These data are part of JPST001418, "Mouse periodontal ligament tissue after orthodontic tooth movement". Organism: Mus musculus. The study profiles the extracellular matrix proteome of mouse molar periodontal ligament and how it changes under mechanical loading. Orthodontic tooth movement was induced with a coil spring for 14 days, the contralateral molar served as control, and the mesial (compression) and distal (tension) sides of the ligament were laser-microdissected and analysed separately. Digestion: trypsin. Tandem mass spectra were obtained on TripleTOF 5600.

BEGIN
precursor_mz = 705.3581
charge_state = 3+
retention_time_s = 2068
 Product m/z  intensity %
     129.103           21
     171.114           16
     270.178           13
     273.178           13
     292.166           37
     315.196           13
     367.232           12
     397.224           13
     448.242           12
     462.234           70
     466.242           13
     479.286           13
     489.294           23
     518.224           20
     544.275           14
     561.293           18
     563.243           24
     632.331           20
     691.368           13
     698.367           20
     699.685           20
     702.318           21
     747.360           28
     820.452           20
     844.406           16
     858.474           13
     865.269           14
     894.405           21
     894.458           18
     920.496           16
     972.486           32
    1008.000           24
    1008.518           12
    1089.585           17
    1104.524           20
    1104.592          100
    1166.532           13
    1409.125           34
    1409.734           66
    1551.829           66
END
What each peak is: 129.103 y1-18, 171.114 b2, 462.234 y6, 544.275 y7-17, 561.293 y7, 563.243 b5, 632.331 y8, 698.367 y14^2, 699.685 p-17^3, 702.318 b7-17, 747.360 y9, 972.486 y19^2, 1008.000 y20^2, 1551.829 y16
Sequence: VADNYGVYKPLFDAVGGSGGK [0.90]
Formula: C96H144N24O30
Mass error: +2.1 ppm
Explained intensity: 41%
Bond coverage: 8 of 20
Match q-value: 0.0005
From protein: V-type proton ATPase subunit d 2 (Atp6v0d2, Q80SY3)
Protein positions: 267-287
Taxon: Mus musculus
Stretches of unproven order: D3-Y5, G6-V7, Y8-F12, G16-K21